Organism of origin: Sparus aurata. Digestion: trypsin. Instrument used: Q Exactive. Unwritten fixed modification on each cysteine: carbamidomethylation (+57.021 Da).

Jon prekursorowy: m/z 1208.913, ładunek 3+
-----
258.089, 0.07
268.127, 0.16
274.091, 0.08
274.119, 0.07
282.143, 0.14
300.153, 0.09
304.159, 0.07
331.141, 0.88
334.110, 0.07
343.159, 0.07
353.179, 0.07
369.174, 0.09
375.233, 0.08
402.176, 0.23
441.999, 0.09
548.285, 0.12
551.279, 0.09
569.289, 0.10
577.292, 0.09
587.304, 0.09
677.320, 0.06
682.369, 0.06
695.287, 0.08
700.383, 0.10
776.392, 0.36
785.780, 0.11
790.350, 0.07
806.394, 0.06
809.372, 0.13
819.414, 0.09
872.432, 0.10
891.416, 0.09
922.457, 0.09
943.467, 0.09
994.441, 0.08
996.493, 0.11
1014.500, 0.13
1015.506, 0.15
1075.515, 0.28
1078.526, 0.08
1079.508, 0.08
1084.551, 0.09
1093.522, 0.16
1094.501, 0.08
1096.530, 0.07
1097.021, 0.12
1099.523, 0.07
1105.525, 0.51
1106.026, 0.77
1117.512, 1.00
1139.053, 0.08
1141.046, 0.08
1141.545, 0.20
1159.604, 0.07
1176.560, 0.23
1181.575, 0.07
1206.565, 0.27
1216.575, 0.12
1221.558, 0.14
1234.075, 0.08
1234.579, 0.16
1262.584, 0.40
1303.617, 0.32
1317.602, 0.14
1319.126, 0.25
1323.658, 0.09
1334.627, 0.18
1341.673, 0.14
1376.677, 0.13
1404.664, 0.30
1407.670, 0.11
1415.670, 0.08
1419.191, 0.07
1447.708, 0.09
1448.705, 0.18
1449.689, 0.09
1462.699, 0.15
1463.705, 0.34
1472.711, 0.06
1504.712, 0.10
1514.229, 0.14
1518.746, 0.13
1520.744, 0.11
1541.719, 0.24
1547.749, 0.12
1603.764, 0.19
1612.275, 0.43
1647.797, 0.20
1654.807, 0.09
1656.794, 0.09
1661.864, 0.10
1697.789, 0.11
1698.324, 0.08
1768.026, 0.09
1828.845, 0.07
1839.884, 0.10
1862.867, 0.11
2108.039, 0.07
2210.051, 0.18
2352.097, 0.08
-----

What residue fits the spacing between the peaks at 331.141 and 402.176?
Gap: 71.035 | Match: alanine (A) | Residue mass: 71.037

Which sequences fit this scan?
ACVAPTTSSLLGDAAPCLGQLHTSVPEDVEMLER (99%)

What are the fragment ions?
{"internal PC": 258.09, "internal CL": 274.12, "internal PTT-H2O": 282.14, "internal PTT": 300.15, "y2": 304.16, "b3": 331.14, "b4": 402.18, "y4": 548.29, "internal PTTSSL": 587.30, "y5": 677.32, "y6": 776.39, "y7": 891.42, "y19-H2O++": 1096.53, "y19-NH3++": 1097.02, "y19++": 1105.53, "y19++ 13C": 1106.03, "y9": 1117.51, "y20++": 1141.05, "y20++ 13C": 1141.55, "y21++": 1176.56, "y10": 1216.58, "y22++": 1234.08, "y22++ 13C": 1234.58, "y23++": 1262.58, "y11": 1303.62, "y24++": 1319.13, "y12": 1404.66, "b15": 1415.67, "y26++": 1419.19, "y27++": 1462.70, "y28-NH3++": 1504.71, "y13": 1541.72, "y30-NH3++": 1603.76, "y30++": 1612.28, "y31++": 1647.80, "y14": 1654.81, "y16": 1839.88, "y19": 2210.05, "y21": 2352.10}

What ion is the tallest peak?
The ion y9 accounts for m/z 1117.512: the last 9 residues (PEDVEMLER), charge 1+.

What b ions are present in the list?
b3, b4 and b15.

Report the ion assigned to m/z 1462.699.
That peak, m/z 1462.699, is y27++: the last 27 residues (SSLLGDAAPCLGQLHTSVPEDVEMLER), charge 2+.

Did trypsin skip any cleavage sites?
None present.